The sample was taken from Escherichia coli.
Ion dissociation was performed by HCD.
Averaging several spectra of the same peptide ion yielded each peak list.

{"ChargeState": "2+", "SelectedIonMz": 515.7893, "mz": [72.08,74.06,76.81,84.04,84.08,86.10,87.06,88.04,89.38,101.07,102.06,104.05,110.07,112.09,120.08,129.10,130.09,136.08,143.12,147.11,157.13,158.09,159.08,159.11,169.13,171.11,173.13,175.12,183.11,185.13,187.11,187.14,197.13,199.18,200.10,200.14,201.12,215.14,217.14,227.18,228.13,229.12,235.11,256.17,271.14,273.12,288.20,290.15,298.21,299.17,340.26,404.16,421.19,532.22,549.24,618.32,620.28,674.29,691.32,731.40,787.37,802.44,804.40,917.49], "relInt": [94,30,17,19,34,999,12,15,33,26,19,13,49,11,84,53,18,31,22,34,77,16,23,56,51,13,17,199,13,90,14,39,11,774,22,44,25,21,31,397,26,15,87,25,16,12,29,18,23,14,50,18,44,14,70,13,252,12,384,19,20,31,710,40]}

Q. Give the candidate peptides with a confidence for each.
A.
  LILAAQMDR	99%

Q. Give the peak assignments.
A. 84.04: imm(Q-NH3), 86.10: imm(L/I), 88.04: imm(D), 101.07: imm(Q), 104.05: imm(M), 112.09: imm(R-NH3), 157.13: int(LA-CO), 158.09: y1-NH3, 175.12: y1, 185.13: int(LA), 199.18: a2, 200.10: int(AQ), 227.18: b2, 256.17: int(LAA), 271.14: int(AAQ), 273.12: y2-NH3, 290.15: y2, 298.21: int(ILA), 340.26: b3, 404.16: y3-NH3, 421.19: y3, 532.22: y4-NH3, 549.24: y4, 620.28: y5, 674.29: y6-NH3, 691.32: y6, 787.37: y7-NH3, 804.40: y7, 917.49: y8

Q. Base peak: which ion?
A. m/z 86.10 represents imm(L/I), namely the immonium ion of leucine or isoleucine.

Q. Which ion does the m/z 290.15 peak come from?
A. The identity of the m/z 290.15 peak is y2: the last 2 residues (DR), charge 1+.